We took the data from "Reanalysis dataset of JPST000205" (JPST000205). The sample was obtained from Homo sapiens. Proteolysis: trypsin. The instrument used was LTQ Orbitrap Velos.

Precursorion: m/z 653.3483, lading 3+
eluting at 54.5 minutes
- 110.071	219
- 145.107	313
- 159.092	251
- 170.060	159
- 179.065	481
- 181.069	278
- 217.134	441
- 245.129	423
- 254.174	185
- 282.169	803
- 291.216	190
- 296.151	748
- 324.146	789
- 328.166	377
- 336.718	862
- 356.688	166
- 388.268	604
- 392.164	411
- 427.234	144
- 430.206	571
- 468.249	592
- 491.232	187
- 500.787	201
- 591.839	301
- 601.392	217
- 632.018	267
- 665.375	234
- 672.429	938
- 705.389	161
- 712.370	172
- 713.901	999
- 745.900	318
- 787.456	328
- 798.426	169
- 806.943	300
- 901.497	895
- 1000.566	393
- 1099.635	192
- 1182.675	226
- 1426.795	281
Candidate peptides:
1) (+144.10)-HWPFM(+15.99)VVNDAGRPK(+144.10) (confidence 99%)
PTMs: an iTRAQ 4-plex tag on the N-terminus, oxidation on M5 and an iTRAQ 4-plex tag on K14; Precursor mass error: -0.3 ppm; Share of listed intensity explained: 72%; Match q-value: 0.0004; Residues the ladder does not order: P3-F4, G11-R12
Matched peaks:
- y12-CH4SO++, 713.901
- y5, 672.429
- y7, 901.497
- y5++, 336.718
- b1, 282.169
- y2, 388.268
- b2, 468.249
- b5++, 430.206
- int(PF-CO), 217.134
- int(PF), 245.129
- int(PFM(+15.99)), 392.164
- y8, 1000.566
- y6, 787.456
- y12++, 745.900
- y12-CH4SO, 1426.795
- prec-CH4SO+++, 632.018
- imm. W, 159.092
- y10-CH4SO, 1182.675
- imm. H, 110.071
- y4, 601.392
- y8++, 500.787
- y9, 1099.635
- y1, 291.216
- int(PFM(+15.99)V), 491.232
- a1, 254.174
- b4, 712.370
- b4++, 356.688